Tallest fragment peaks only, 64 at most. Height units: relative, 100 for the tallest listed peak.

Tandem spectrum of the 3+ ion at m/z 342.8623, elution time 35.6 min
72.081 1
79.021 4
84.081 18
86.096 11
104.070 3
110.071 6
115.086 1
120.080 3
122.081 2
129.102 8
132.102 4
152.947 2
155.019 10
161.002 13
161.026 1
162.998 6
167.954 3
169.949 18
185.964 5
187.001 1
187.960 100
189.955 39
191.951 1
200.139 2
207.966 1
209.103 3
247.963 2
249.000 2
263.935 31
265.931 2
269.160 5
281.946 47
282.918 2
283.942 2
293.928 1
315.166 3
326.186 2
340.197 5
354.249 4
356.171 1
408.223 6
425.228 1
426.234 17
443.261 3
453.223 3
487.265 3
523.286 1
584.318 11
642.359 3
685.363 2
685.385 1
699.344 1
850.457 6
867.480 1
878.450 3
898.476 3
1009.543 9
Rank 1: KAKDPFAHL (prob. 0.99)
Chemical formula: C48H75N13O12; Error: -0.7 ppm; Share of listed intensity explained: 21%; Cleavages seen: 8 of 8; Protein match: Elongation factor 1-gamma (EEF1G, P26641); Taxon: Homo sapiens; Measured neutral mass: 1025.565 Da
Matched peaks:
Imm-K-17: 84.081
b4-17: 426.234
y5: 584.318
Imm-L/I: 86.096
Imm-H: 110.071
y2: 269.160
y3: 340.197
y1: 132.102
b4: 443.261
b8-17: 878.450
Imm-F: 120.080
y4: 487.265
y8: 898.476
b2: 200.139
y6: 699.344
b5-17: 523.286

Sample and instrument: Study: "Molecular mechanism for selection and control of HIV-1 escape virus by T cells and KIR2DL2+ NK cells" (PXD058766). The study covers Homo sapiens and Human immunodeficiency virus 1. Conditions of this sample: strain: CD4.221-C*12:02; material: B lymphoblastoid cells; treatment: HIV-1 NL4-3 infection; genotype: virus wild type; time: 3 days post infection; extract: HLA class I peptides (W6/32 immunoprecipitation); fraction: odd fraction pool. Digestion enzyme: none used. MS/MS acquired on Q Exactive HF.